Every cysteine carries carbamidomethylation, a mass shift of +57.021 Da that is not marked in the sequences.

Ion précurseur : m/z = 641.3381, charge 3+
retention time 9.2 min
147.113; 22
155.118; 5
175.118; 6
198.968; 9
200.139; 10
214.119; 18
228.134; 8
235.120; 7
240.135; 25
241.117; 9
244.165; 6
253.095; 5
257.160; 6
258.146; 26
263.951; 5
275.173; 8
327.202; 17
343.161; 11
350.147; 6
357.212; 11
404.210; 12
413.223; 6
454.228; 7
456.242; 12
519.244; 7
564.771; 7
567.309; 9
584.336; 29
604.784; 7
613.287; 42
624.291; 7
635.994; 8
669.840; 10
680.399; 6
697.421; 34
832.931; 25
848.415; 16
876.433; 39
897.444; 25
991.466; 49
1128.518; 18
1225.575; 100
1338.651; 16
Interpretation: KEVNILPHDTQKDEQK - 0.99
Formula: C82H136N24O29 | Precursor mass error: +1.0 ppm | Intensity explained: 90% | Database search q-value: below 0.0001 | From protein: Conidiation-specific protein 6 (SMACR_05208, A0A8S8ZSI3) | Residues: 10-25 | Protein's organism: Sordaria macrospora | Observed mass: 1920.992 Da | Order taken from the database: N4-I5, T10-K12
Fragment assignments: y10 1225.575, y8 991.466, y10 2+ 613.287, y7 876.433, b6 697.421, b5 584.336, b2 258.146, y14 2+ 832.931, y15 2+ 897.444, b2-H2O 240.135, y1 147.113, y9 1128.518, int VN 214.119, int VNI 327.202, y11 1338.651, int EVNI 456.242, y3 404.210, b3 357.212, int EVN 343.161, int NI-CO 200.139, y11 2+ 669.840, b2-NH3 241.117, b5-NH3 567.309, int NI 228.134, y2 275.173, b4-NH3 454.228, int PH 235.120, y10-NH3 2+ 604.784, y4 519.244, y9 2+ 564.771, b6-NH3 680.399, y2-H2O 257.160, int PHD 350.147

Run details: The sample was obtained from Sordaria macrospora. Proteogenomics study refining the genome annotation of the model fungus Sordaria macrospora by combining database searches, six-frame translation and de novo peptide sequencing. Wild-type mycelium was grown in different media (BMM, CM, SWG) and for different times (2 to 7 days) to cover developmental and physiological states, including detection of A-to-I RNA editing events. Sample details: strain: R19027 (wild type); genotype: wild type; genome: PRJNA391581; material: mycelium; time: 7 days; medium: BMM liquid medium; method: trypsin digestion, pH 8. Digestion was done with trypsin.